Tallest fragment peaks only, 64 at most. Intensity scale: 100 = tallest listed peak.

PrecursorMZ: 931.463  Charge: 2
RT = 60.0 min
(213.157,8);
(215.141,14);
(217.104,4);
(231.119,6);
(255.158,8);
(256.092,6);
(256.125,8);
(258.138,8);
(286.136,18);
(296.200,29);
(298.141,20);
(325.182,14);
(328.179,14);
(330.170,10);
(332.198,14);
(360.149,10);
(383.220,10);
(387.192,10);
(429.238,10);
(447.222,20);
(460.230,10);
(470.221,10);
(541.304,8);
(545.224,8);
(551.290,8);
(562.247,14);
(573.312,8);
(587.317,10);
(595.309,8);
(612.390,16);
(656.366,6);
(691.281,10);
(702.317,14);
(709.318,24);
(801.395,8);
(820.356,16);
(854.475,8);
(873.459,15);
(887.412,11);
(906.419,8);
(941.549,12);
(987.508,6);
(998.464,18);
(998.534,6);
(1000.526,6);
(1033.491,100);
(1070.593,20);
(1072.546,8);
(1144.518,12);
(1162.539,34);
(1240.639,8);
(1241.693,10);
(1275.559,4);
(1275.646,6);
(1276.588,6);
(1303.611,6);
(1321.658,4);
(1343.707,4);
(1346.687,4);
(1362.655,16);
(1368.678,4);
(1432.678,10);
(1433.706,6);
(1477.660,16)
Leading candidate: LTVADSLEPVQFDDGQK
Reliability: firm, 99%
Mods: none | Molecular formula: C81H128N20O30 | Theoretical neutral mass: 1860.9105 Da | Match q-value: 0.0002 | Order taken from the database: L1-T2, V3-A4, P9-Q11, G15-K17
Assignments: 332.198 -> y3, 447.222 -> y4, 562.247 -> y5, 709.318 -> y6, 1033.491 -> y9, 1162.539 -> y10, 1275.646 -> y11, 1362.655 -> y12, 1477.660 -> y13, 215.141 -> b2, 545.224 -> y5-NH3, 820.356 -> y7-NH3, 1144.518 -> y10-H2O, 296.200 -> b3-H2O

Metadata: Material from Oncorhynchus mykiss was analysed. Experimental condition: material: posterior intestinal mucosa; treatment: Yersinia ruckeri biotype 2 (A7959-11) bath exposure; time: 3 days post exposure; extract: FASP tryptic digest. Proteolysis: trypsin. The data come from TripleTOF 5600.